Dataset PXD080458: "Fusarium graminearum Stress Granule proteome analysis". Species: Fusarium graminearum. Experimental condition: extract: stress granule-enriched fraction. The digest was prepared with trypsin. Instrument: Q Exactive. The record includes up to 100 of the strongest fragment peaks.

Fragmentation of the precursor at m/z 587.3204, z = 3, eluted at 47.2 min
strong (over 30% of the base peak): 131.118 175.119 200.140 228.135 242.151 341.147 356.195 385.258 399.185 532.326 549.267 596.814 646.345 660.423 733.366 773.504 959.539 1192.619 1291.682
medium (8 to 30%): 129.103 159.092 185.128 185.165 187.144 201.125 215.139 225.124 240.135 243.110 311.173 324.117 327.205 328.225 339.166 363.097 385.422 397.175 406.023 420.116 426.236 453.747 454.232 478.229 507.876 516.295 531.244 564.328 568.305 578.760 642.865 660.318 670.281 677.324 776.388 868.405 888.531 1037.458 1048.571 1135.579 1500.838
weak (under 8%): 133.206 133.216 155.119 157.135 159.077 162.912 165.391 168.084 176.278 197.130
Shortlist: {"IQNIVGSC[Carbamidomethyl]DIKFPIR": 0.99}
Modified residues: carbamidomethylation on C8 | Elemental formula: C78H130N22O22S | Calculated monoisotopic mass: 1758.9451 Da | Explained intensity: 50% | From protein: TATA-box-binding protein (FUG_LOCUS722, A0A2H3FY92) | Location: 171-185 | Residues the ladder does not order: I1-Q2, P13-I14
Interpreted peaks:
y1	175.119
internal NI-CO	200.140
b2-NH3	225.124
internal NI	228.135
b2	242.151
internal QN	243.110
internal NIV	327.205
b3-NH3	339.166
b3	356.195
internal SC[Carbamidomethyl]D	363.097
y3	385.258
y4	532.326
y9++	568.305
y10++	596.814
y11++	646.345
y5	660.423
y6	773.504
y7	888.531
y8	1048.571
y10	1192.619
y11	1291.682